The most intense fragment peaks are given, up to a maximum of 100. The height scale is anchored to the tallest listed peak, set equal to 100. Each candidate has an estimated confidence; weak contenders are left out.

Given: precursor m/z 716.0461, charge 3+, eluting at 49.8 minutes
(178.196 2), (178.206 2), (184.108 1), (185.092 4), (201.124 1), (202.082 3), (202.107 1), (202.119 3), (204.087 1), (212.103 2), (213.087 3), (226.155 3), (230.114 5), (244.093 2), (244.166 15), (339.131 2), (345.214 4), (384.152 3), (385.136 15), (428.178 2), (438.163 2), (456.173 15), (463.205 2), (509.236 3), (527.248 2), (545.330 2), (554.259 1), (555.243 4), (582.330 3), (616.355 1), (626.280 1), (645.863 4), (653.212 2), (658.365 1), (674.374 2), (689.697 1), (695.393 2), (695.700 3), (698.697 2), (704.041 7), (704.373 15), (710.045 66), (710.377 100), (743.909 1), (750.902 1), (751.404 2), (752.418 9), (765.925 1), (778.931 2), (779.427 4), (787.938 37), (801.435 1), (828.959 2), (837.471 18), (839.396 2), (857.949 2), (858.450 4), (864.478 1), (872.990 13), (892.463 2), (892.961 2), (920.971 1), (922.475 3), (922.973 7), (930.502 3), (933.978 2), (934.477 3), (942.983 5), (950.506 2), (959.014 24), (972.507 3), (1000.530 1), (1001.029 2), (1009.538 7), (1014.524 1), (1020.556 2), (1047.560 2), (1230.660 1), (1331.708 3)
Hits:
#1 QTGDAVANVFNRAKETVTPK	high, 99%
Molecular formula: C92H152N28O31 | Bonds covered: 13 of 19 | Protein: Uncharacterized protein (LOC112280824, A9TMN8) | Measured neutral mass: 2145.116 Da | Residues whose order the peaks leave open: F10-K14, T16-V17, P19-K20
Matched peaks: internal-TV at 201.124; a2 at 202.119; b2-H2O at 212.103; b2-NH3 at 213.087; y2-H2O at 226.155; b2 at 230.114; internal-GDA at 244.093; y2 at 244.166; y3 at 345.214; b4-H2O at 384.152; b4-NH3 at 385.136; b5-NH3 at 456.173; y5 at 545.330; b6-H2O at 554.259; b6-NH3 at 555.243; b7-NH3 at 626.280; y11^2+ at 645.863; y6 at 674.374; y12^2+ at 695.393; precursor-H2O^3+ at 710.045; precursor-NH3^3+ at 710.377; y13-NH3^2+ at 743.909; y13^2+ at 752.418; y14-H2O^2+ at 778.931; y14-NH3^2+ at 779.427; y14^2+ at 787.938; y15-NH3^2+ at 828.959; y15^2+ at 837.471; b9-NH3 at 839.396; y16-NH3^2+ at 864.478; y16^2+ at 872.990; b17-H2O^2+ at 892.463; b17-H2O^2+ 13C at 892.961; y17^2+ at 930.502; b18-H2O^2+ at 942.983; y18-NH3^2+ at 950.506; y18^2+ at 959.014; y19-NH3^2+ at 1001.029; y19^2+ at 1009.538

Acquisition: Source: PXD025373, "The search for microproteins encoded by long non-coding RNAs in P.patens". The sample was taken from Physcomitrium patens. Peptidomic mass spectrometry of the moss Physcomitrella patens was used to validate translation of small open reading frames predicted in long non-coding RNAs. Recorded for this sample: material: gametophore; extract: endogenous peptides. The peptides were analyzed without enzymatic digestion. Instrument: Q Exactive HF, HCD.